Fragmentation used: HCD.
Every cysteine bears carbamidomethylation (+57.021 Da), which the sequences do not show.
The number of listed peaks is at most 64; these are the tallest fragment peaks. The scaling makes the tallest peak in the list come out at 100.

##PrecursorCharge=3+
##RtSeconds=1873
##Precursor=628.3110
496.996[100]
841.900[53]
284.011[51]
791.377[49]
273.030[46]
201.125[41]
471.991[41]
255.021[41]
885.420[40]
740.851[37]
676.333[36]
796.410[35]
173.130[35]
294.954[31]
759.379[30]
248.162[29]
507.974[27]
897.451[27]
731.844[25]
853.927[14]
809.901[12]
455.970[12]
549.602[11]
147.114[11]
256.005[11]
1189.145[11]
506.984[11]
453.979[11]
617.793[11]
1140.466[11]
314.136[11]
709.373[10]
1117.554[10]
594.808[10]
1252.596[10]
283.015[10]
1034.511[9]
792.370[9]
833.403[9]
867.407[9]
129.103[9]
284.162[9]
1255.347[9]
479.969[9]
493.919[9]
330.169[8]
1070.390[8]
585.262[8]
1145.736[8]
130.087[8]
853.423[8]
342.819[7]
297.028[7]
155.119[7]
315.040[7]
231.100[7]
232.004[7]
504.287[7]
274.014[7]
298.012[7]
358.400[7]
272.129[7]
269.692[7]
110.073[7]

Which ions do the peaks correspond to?
y1	147.114
y2	248.162
y7	709.373
y8	796.410
y9	897.451
y10	1034.511
y12	1252.596
y13²⁺	676.333
y14²⁺	740.851
y15²⁺	791.377
y16²⁺	841.900
y17²⁺	885.420
b2	201.125
y1-H2O	129.103
y1-NH3	130.087
y11-CH4SO	1117.554
y12-H2O²⁺	617.793
y14-H2O²⁺	731.844
y15-CH4SO²⁺	759.379
y16-CH4SO²⁺	809.901
y17-CH4SO²⁺	853.423
b3-H2O	284.162
a2	173.130
internal TE	231.100
internal TEV	330.169
immonium H	110.073
y17-CH4SO²⁺ iso1	853.927

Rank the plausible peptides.
LSTTEVAM(ox)HTSTSSSVTK
Reliability: firm, 99%
Other candidates: n/a